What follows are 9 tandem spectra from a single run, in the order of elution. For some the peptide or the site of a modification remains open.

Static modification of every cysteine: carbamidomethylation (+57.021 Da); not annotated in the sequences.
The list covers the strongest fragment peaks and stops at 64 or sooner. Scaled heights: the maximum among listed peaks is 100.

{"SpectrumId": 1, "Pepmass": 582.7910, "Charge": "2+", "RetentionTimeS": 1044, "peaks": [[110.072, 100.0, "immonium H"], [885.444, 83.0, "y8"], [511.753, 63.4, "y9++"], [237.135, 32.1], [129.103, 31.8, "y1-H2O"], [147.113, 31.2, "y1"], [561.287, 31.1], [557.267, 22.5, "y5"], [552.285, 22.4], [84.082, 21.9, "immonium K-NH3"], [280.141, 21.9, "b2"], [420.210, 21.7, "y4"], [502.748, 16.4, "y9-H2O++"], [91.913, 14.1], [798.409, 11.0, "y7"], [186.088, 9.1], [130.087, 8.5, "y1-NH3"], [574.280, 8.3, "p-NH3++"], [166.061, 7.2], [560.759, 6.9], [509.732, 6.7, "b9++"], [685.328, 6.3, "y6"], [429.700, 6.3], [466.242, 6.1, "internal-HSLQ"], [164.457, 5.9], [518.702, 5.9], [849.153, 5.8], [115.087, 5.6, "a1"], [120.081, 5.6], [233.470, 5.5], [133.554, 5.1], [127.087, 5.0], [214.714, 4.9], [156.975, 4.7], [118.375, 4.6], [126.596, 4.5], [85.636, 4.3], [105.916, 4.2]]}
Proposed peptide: [+43.0058]-VHSLQHSGEK, 99%
Modified residues: carbamylation on the N-terminus
Formula: C48H77N17O17
Bonds covered: 7 of 9
Order not shown by the fragments: S7-E9

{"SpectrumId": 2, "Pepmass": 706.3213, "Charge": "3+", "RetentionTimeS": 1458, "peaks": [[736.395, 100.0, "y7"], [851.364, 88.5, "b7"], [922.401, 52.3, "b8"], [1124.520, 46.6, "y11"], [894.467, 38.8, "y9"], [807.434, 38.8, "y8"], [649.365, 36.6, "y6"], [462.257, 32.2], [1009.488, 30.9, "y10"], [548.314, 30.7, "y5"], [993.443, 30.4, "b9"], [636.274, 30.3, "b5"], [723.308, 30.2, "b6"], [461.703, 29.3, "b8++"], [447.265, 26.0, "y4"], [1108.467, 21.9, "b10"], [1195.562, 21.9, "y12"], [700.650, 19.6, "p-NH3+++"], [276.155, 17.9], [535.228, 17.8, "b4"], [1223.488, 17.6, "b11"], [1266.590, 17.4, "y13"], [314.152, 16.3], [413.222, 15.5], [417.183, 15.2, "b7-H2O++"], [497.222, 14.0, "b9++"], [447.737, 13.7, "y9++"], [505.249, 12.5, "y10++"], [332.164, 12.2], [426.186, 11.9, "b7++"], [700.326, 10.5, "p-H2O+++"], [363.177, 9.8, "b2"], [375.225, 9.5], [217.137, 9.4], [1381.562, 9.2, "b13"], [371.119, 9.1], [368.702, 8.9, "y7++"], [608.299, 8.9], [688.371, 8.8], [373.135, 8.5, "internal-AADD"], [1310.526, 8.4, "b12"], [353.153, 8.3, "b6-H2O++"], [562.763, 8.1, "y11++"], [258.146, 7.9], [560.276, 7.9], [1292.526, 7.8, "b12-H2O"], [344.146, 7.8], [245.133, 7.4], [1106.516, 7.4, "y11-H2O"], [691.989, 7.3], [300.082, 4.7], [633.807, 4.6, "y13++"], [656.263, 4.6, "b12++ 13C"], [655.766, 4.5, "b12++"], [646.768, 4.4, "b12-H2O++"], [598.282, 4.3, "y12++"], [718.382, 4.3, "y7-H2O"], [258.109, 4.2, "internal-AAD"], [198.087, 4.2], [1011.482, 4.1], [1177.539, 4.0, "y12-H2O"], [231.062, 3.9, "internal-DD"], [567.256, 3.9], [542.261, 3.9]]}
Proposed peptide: [+43.0058]-YRGDTSQAADDSASTTGSRK, 99%
Modified residues: carbamylation on the N-terminus
Formula: C82H133N29O37
Bonds covered: 14 of 19
Source protein: Zinc finger and BTB domain-containing protein 1 (ZBTB1, Q9Y2K1)
Protein positions: 284-303
Order not shown by the fragments: Y1-R2, G3-D4, G17-K20

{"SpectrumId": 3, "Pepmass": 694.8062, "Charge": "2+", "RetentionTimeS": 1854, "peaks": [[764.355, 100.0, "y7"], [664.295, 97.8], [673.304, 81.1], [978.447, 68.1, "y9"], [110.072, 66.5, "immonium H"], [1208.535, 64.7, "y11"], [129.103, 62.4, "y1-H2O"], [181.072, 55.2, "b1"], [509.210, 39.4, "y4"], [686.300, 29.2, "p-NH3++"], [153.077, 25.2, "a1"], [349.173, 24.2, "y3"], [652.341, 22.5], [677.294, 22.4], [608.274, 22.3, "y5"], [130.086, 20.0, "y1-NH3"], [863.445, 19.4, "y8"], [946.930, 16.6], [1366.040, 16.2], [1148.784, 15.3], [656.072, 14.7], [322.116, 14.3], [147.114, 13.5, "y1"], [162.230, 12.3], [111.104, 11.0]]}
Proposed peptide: [+43.0058]-HTEDVGVVCSDK, 90%
Modified residues: carbamylation on the N-terminus
Formula: C55H89N17O23S
Bonds covered: 8 of 11
Source protein: Lysyl oxidase homolog 2 (LOXL2, Q9Y4K0)
Protein positions: 150-161
Order not shown by the fragments: T2-E3, G6-V7, S10-D11

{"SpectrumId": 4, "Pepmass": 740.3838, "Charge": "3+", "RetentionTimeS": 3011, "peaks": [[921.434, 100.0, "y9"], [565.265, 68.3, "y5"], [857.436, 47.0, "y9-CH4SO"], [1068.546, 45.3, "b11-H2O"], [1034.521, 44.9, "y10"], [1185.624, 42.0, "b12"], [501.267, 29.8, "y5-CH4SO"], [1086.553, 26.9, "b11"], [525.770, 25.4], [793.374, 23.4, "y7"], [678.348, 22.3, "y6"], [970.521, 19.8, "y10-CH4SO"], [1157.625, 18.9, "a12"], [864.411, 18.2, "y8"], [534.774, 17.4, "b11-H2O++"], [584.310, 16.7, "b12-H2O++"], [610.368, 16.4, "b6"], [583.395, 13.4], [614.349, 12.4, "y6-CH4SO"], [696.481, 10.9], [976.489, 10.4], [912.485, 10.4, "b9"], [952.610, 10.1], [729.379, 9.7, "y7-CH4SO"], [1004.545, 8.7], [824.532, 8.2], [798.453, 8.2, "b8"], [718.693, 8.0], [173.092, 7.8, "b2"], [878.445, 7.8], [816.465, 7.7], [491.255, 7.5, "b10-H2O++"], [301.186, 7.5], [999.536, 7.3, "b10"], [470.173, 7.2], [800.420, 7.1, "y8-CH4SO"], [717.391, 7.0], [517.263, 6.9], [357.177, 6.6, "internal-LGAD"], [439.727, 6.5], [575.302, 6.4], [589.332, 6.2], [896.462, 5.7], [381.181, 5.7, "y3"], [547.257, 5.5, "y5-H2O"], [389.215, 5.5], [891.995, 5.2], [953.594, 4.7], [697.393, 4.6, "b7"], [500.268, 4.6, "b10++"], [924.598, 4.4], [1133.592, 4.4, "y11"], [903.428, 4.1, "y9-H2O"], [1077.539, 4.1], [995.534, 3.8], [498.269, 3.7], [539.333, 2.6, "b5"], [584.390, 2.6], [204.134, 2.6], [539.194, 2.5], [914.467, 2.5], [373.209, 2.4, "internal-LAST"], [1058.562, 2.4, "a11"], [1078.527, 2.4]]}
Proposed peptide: ATPRLASTNSSVLGADLPSSM[+15.9949]K, 99%
Modified residues: oxidation on M21
Formula: C92H159N27O34S
Bonds covered: 15 of 21
Source protein: Treacle protein (TCOF1, Q13428)
Protein positions: 101-122
Order not shown by the fragments: A1-T2, P3-L5, P18-S19, S20-K22

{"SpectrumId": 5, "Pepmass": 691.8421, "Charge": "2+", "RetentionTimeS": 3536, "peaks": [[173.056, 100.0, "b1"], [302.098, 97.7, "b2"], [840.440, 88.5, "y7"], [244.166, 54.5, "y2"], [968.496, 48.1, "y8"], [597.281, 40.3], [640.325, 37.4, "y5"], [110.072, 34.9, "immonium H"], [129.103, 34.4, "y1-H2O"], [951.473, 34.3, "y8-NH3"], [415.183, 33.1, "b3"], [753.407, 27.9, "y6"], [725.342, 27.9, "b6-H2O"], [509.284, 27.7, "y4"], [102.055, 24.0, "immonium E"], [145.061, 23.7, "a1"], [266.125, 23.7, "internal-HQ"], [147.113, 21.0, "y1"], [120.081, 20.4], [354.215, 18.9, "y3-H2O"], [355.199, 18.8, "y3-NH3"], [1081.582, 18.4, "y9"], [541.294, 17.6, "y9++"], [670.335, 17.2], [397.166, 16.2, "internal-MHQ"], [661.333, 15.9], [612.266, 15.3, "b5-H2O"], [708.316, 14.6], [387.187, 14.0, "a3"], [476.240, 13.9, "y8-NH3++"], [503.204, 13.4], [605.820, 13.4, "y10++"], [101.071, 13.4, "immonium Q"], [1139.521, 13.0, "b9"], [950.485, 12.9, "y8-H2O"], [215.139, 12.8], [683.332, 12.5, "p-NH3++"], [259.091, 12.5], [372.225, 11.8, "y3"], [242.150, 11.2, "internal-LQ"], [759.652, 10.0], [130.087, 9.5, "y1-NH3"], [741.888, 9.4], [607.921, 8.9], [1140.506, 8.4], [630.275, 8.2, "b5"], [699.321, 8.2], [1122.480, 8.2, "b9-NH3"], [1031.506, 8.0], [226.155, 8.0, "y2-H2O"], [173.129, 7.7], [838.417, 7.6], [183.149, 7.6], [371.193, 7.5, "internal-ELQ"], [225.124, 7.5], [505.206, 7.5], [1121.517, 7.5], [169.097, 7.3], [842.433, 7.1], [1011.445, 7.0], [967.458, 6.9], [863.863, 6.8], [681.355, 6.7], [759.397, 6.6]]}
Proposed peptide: [+43.0058]-EELQSLMHQPK, 99%
Modified residues: carbamylation on the N-terminus
Formula: C58H95N17O20S
Bonds covered: 10 of 10
Source protein: Pre-B-cell leukemia transcription factor-interacting protein 1 (PBXIP1, Q96AQ6)
Protein positions: 294-304
Order not shown by the fragments: none

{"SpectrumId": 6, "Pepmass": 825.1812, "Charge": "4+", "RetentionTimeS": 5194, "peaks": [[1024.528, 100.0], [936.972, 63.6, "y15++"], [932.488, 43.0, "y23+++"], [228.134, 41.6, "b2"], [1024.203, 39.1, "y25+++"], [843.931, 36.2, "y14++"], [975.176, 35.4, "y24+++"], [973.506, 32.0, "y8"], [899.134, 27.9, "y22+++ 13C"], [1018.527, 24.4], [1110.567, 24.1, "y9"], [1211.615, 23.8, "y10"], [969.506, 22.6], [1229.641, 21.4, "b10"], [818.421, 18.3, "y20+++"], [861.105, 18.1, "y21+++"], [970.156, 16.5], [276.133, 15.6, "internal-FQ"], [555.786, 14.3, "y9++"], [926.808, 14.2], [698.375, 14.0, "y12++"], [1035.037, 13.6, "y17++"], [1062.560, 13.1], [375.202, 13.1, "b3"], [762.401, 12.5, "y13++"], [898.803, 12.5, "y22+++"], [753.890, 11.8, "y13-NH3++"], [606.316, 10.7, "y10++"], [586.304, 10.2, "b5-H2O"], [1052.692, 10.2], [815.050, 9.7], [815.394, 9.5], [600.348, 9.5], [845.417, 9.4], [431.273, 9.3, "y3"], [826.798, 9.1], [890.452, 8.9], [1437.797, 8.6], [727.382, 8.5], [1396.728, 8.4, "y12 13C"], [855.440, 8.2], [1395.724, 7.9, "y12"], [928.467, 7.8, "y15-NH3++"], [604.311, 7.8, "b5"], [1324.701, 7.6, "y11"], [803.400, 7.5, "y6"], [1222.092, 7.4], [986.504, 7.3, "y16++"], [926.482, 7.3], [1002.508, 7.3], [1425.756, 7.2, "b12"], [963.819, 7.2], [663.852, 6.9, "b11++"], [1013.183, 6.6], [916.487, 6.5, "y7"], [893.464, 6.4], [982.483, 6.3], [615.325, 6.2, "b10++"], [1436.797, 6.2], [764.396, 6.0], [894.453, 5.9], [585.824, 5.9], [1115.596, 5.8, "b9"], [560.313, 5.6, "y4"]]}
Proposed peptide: [+43.0058]-AIFQTIQNRNPVWYQALTHGLNEEQRK, 99%
Modified residues: carbamylation on the N-terminus
Formula: C146H225N45O43
Bonds covered: 21 of 26
Source protein: Importin-7 (IPO7, O95373)
Protein positions: 964-990
Order not shown by the fragments: A1-I2, N8-R9, N22-E23, Q25-K27

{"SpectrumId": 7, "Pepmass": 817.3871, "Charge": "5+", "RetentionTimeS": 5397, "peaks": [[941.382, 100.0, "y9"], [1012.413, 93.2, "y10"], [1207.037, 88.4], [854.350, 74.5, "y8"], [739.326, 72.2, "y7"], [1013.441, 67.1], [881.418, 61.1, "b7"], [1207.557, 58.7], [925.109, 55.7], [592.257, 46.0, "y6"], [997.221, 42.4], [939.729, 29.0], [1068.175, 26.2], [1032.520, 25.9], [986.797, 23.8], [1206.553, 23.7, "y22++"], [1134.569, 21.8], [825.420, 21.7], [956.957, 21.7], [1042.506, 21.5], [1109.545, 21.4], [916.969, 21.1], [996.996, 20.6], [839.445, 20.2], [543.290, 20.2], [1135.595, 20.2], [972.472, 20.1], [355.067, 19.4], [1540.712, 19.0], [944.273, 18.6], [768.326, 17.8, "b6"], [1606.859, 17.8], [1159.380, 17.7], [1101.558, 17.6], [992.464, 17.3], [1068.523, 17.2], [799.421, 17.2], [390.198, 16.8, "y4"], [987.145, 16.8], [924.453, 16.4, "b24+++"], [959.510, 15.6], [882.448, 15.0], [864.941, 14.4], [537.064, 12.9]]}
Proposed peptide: VCANHWITTTMNLKPLSGSDRAWMWLASDFSDGDAK picked at isotope +1, 85% / VCANHWITTTMN[+0.9840]LKPLSGSDRAWMWLASDFSDGDAK, 5%
Deamidation and a 13C precursor both add about 1 Da.
Modified residues: only the fixed ones
Formula: C179H269N49O55S3
Bonds covered: 10 of 35
Order not shown by the fragments: V1-W6, T8-K14, P15-M24, W25-L26, S31-D32, G33-K36

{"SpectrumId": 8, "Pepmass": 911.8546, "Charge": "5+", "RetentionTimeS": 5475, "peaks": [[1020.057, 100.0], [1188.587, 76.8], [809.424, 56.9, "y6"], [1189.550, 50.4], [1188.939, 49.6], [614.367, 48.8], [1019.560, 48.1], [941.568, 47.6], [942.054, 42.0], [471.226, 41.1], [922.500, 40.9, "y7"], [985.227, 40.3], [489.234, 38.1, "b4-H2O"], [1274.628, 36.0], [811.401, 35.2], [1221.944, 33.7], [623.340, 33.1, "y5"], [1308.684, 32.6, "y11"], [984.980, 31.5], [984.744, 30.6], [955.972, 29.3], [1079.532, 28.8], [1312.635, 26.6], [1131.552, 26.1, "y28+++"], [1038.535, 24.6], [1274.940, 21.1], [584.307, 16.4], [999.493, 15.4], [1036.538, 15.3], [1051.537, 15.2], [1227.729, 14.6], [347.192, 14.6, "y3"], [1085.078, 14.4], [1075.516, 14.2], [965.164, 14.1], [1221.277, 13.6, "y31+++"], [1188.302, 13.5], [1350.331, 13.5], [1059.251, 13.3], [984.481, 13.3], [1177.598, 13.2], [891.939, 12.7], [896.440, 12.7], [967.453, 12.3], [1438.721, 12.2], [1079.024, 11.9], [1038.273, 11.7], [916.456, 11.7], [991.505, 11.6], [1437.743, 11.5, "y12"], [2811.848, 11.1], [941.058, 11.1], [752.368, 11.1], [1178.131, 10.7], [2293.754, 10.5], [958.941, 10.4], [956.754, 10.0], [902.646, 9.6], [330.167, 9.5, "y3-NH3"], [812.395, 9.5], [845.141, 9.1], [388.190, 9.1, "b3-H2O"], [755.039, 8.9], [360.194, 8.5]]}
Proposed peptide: ELYTLDGTVGIECPDYRGNRLSTHLQQEGSELLWYLAEK picked at isotope +1, 55%

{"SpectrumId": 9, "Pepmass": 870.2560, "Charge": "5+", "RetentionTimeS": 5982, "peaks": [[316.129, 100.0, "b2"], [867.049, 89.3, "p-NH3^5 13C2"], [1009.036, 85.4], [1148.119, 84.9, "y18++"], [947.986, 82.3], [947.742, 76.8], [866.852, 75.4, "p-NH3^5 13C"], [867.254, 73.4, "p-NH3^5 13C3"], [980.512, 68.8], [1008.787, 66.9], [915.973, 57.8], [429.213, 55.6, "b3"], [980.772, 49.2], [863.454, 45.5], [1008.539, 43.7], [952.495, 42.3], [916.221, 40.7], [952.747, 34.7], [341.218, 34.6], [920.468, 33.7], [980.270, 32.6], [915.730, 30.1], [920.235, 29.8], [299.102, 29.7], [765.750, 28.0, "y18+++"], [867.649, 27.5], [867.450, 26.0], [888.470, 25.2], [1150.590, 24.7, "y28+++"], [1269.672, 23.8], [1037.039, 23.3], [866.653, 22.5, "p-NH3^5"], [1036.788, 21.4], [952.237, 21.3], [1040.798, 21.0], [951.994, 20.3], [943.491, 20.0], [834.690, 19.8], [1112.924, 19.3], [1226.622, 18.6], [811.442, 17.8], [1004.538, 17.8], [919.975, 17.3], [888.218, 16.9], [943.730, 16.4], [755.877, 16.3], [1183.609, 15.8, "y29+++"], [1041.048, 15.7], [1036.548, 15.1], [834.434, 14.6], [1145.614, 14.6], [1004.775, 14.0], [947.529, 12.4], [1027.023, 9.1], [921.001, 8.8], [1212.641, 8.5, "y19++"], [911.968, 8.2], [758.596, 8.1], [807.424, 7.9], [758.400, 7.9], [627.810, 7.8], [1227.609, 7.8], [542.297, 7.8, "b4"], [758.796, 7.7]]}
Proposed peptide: WELLQQVDTSTRTHNLEPYFESFINNLRRRVDQLK picked at isotope +1, 55%

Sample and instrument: Source species: Homo sapiens. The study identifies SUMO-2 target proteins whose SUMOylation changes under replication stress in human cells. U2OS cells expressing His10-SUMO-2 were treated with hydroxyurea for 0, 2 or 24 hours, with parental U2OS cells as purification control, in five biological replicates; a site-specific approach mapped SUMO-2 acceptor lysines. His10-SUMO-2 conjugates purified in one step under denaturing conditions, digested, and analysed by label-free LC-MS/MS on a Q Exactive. The protease here was trypsin. Fragmentation: HCD.